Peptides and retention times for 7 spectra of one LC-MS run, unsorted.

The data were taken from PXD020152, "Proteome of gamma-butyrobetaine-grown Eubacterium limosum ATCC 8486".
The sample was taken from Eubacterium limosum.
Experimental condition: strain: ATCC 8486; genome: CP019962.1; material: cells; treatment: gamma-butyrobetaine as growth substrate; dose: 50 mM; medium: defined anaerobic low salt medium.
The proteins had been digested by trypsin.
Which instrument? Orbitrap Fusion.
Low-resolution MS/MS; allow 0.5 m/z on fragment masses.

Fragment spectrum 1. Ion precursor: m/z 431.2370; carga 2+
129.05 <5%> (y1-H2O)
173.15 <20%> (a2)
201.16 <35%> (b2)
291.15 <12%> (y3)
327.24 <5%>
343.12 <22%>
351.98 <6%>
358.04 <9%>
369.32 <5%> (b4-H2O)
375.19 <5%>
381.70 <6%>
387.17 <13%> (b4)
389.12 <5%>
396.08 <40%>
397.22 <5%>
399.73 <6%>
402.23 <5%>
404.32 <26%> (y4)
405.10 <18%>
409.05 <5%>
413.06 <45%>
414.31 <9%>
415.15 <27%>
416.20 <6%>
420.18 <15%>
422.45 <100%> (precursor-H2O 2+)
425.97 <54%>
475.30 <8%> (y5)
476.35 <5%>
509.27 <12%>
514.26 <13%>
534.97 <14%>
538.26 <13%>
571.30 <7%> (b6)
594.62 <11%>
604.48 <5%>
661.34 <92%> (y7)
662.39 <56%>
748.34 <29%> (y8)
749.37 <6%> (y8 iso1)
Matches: {"LSGEALSGK": "almost certain, 99%"}
Eluted at 20.7 min

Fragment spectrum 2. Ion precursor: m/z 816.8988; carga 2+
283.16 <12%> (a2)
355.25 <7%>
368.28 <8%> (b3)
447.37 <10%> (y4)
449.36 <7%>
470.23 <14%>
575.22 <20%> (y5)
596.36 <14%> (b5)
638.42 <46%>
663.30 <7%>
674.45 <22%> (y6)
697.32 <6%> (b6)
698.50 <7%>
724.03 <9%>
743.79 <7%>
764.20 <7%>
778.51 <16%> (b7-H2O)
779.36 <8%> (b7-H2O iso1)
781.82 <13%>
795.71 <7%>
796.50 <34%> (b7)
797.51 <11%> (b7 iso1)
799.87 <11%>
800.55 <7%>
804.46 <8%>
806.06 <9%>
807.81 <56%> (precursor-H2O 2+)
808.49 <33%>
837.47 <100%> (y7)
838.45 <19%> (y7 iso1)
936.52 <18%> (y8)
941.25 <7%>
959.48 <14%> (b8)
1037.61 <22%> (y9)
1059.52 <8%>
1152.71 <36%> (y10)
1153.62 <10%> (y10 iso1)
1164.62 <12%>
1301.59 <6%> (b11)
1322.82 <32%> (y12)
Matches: {"FYGLDTVYVQDGQK": "almost certain, 99%"}
Eluted at 30.6 min

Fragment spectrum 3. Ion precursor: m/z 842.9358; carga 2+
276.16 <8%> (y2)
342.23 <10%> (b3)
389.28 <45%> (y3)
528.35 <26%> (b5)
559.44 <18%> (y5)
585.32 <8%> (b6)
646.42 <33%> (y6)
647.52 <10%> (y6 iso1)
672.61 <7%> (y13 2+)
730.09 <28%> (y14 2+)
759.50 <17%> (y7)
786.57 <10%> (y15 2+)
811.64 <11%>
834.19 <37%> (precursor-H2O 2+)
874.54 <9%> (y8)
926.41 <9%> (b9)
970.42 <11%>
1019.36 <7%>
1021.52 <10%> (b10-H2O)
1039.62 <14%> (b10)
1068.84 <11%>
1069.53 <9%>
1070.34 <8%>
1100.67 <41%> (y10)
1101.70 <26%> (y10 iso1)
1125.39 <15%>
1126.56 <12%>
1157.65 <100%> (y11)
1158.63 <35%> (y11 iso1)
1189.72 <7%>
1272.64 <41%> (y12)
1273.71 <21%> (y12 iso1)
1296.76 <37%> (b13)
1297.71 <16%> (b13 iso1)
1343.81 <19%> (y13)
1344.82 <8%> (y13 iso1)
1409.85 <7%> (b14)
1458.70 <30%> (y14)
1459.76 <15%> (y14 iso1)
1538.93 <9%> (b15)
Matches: {"ILDADGPEDISGILEK": "almost certain, 99%"}
Eluted at 32.3 min

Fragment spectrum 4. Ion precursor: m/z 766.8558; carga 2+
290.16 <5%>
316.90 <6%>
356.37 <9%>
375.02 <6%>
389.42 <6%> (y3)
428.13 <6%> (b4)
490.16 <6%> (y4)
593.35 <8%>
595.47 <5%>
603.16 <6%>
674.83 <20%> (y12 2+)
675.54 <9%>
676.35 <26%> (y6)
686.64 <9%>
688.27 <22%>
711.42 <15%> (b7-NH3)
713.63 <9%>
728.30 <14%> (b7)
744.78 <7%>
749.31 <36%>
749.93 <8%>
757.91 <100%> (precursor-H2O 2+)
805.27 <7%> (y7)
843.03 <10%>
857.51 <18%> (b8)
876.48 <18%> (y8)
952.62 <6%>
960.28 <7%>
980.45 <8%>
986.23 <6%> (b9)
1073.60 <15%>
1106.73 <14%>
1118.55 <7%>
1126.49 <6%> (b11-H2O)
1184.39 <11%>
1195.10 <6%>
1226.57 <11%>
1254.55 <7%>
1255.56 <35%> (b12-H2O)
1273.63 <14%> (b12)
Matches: {"ALNENDAEEGTEIK": "almost certain, 99%"}
Eluted at 22.9 min

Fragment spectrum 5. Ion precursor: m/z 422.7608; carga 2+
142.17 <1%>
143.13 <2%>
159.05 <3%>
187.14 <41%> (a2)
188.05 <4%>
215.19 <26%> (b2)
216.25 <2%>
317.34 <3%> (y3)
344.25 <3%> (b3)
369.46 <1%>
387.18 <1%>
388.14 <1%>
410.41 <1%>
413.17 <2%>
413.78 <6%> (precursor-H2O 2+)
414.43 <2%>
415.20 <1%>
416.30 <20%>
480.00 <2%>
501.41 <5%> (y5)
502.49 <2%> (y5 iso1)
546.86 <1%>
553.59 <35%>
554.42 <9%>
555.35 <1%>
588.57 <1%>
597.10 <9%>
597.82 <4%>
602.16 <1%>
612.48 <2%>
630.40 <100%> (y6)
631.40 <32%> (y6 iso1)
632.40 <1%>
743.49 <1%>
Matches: {"TIEALGLK": "almost certain, 99%"}
Eluted at 26.8 min

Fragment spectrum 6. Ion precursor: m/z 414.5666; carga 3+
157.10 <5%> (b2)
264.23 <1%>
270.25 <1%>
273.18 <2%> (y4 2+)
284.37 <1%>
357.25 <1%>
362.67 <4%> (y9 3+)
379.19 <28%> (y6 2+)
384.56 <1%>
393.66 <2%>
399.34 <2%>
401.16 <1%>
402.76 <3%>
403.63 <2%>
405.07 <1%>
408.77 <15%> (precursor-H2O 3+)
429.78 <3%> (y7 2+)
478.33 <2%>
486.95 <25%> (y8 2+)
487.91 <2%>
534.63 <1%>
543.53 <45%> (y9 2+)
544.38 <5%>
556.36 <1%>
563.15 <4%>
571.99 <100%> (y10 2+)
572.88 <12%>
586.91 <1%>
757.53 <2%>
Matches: {"VGINTPDELRK": "almost certain, 99%"}
Eluted at 23.2 min

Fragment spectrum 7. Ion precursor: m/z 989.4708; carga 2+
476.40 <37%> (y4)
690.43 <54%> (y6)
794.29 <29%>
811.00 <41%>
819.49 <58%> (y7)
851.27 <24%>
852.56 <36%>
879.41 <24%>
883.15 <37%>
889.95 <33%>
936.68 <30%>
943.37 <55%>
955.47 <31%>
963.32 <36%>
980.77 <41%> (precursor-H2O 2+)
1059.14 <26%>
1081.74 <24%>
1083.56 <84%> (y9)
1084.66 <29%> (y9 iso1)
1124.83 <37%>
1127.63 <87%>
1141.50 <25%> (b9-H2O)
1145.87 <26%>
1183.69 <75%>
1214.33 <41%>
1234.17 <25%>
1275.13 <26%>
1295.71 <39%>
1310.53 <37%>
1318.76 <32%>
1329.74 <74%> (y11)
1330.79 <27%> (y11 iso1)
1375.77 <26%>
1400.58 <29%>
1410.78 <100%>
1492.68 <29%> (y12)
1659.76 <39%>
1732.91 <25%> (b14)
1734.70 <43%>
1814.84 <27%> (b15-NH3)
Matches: {"ENLEYFVTYETIDDVK": "almost certain, 99%"}
Eluted at 34.9 min